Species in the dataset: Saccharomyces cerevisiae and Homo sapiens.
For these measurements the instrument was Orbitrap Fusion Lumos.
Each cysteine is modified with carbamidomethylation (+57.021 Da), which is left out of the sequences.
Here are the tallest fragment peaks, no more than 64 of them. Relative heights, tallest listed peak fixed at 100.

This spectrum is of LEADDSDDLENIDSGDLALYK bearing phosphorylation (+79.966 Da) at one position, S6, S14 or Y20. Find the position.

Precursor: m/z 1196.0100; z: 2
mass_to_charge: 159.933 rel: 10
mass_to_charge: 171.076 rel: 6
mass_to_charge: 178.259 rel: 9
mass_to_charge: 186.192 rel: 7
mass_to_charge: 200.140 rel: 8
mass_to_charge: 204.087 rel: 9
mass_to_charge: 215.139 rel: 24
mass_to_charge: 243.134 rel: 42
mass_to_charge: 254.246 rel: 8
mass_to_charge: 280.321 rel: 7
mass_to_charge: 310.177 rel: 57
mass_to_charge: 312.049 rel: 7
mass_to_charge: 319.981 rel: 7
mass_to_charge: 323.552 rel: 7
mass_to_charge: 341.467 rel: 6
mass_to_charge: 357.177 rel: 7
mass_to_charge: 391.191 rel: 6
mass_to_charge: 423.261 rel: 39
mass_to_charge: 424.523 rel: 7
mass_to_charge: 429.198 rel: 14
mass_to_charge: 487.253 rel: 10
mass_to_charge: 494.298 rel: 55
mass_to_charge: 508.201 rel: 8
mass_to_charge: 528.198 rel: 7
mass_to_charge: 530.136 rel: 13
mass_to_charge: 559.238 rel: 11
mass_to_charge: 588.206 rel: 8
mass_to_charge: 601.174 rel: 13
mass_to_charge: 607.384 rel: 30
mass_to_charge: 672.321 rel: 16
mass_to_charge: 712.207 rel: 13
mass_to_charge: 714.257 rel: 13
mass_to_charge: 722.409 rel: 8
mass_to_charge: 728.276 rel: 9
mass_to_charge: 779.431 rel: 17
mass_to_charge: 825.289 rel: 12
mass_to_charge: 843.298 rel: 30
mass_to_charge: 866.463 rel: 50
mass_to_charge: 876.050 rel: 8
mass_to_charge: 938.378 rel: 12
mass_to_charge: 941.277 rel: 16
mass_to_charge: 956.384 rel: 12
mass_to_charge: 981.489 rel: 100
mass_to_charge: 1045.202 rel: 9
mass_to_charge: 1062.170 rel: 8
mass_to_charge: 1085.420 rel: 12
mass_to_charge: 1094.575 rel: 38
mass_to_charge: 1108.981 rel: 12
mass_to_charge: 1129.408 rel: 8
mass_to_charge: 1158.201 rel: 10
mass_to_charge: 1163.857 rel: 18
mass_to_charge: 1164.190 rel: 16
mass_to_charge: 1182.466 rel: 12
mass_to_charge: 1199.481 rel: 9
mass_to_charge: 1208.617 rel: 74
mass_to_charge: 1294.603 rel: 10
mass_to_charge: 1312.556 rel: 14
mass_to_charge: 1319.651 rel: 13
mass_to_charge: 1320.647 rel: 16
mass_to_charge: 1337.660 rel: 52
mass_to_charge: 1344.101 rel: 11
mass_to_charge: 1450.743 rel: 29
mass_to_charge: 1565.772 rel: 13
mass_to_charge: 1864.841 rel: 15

Result: site S6, LEADDS[Phospho]DDLENIDSGDLALYK. The site that agrees with y9 at 981.489, y11 at 1208.617 and y12 at 1337.660 is S6 and not S14. A modification at S6 accounts for y2 at 310.177, y9 at 981.489 and y11 at 1208.617, whereas one at Y20 does not.

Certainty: confident, 99%
What each peak is: {"310.177": "y2", "423.261": "y3", "494.298": "y4", "607.384": "y5", "722.409": "y6", "779.431": "y7", "866.463": "y8", "981.489": "y9", "1094.575": "y10", "1208.617": "y11", "1337.660": "y12", "1450.743": "y13", "1565.772": "y14", "243.134": "b2", "429.198": "b4", "941.277": "b8", "1319.651": "y12-H2O", "1864.841": "y17-H3PO4", "728.276": "b7-H3PO4", "843.298": "b8-H3PO4", "956.384": "b9-H3PO4", "1085.420": "b10-H3PO4", "1199.481": "b11-H3PO4", "1312.556": "b12-H3PO4", "215.139": "a2", "357.177": "LEN internal", "1320.647": "y12-H2O isotope"}